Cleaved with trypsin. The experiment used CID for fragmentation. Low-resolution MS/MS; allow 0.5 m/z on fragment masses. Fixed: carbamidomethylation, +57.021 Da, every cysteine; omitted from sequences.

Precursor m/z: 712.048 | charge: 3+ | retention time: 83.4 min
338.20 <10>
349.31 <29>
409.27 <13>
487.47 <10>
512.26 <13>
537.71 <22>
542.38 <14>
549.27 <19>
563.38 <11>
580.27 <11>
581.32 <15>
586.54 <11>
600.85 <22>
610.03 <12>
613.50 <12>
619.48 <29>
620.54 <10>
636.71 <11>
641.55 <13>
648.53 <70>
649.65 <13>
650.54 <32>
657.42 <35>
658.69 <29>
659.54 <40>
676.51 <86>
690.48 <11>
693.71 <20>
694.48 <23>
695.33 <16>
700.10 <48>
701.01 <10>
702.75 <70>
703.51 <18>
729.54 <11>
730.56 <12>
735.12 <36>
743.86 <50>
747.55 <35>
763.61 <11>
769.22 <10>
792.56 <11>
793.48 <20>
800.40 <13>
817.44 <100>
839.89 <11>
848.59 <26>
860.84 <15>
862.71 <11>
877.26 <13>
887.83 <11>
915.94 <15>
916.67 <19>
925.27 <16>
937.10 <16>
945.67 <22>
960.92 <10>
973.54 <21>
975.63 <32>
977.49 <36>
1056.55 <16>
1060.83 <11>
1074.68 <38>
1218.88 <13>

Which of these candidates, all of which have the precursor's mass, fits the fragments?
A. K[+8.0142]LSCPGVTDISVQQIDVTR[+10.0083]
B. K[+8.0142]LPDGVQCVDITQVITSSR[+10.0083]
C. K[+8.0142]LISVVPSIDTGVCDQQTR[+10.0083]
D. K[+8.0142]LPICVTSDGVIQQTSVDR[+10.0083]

Answer: C
The matched b and y ions number 4 for A, 3 for B, 23 for C and 4 for D.

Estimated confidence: confident
Fragment assignments:
  542.38 y4
  657.42 y5
  817.44 y6
  409.27 y6^2+
  973.54 y8
  487.47 y8^2+
  1074.68 y9
  743.86 y13^2+
  793.48 y14^2+
  648.53 b6
  945.67 b9
  1060.83 b10
  1218.88 b12
  610.03 b12^2+
  659.54 b13^2+
  925.27 b17^2+
  975.63 b18^2+
  800.40 y6-NH3
  650.54 b13-H2O^2+
  730.56 b14-H2O^2+
  649.65 b6 M+1